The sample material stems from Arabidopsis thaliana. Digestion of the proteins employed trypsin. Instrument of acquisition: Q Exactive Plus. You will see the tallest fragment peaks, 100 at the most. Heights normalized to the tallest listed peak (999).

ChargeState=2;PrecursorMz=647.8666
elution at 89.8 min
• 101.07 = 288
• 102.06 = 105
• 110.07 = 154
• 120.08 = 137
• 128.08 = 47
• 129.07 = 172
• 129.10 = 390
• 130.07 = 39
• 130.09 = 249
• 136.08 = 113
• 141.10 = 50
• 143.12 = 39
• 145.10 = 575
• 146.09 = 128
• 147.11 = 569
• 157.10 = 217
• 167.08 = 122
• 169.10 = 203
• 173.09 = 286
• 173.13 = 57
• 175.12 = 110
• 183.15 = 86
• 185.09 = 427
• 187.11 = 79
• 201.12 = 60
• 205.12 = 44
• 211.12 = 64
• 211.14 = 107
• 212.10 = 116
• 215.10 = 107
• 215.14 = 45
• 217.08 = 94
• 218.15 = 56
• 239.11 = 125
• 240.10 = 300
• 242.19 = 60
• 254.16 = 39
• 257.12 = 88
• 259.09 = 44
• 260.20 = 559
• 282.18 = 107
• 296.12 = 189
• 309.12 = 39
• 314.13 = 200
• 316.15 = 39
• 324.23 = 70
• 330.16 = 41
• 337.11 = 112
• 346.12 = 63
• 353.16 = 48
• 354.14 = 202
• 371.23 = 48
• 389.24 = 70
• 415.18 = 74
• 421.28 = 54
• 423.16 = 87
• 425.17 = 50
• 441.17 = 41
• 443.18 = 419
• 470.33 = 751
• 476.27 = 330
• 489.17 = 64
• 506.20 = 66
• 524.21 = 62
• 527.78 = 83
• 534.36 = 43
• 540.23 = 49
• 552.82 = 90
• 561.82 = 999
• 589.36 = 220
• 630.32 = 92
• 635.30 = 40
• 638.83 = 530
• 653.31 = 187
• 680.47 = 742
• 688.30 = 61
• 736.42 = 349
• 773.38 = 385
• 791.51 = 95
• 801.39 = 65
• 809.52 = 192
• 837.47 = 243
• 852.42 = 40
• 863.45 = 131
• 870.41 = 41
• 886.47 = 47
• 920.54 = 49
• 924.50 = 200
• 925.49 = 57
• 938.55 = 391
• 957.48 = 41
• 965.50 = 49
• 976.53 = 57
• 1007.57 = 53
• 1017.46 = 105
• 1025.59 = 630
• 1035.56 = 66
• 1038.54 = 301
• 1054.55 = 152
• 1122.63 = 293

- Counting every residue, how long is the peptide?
  It has 12 residues.

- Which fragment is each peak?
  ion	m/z
y1 +K	147.11
y2 +L	260.20
y4 +PI	470.33
y6 +PI	680.47
y7 +E	809.52
y8 +E	938.55
y9 +S	1025.59
y10 +P	1122.63
y10^2	561.82
b2 +TA	173.09
y1-H2O	129.10
y1-NH3	130.09
y2-H2O	242.19
y7-H2O	791.51
y8-H2O	920.54
y9-H2O	1007.57
y10-H2O^2	552.82
a2	145.10
internal PSE-H2O	296.12
internal PSE	314.13
internal IPI	324.23
internal SEE	346.12
internal PIPI	421.28
internal PSEE	443.18
internal PIPIL	534.36
internal PSEEP	540.23
internal PSEEPI	653.31
imm E	102.06

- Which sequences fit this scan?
  TAPSEEPIPILK
Confidence in the match: 0.99
Probable second peptide in the scan: QQNSTFLSELK (2+), giving b2 257.12, y3 389.24, y4 476.27, y5 589.36, y6 736.42, y7 837.47, y8 924.50, y9 1038.54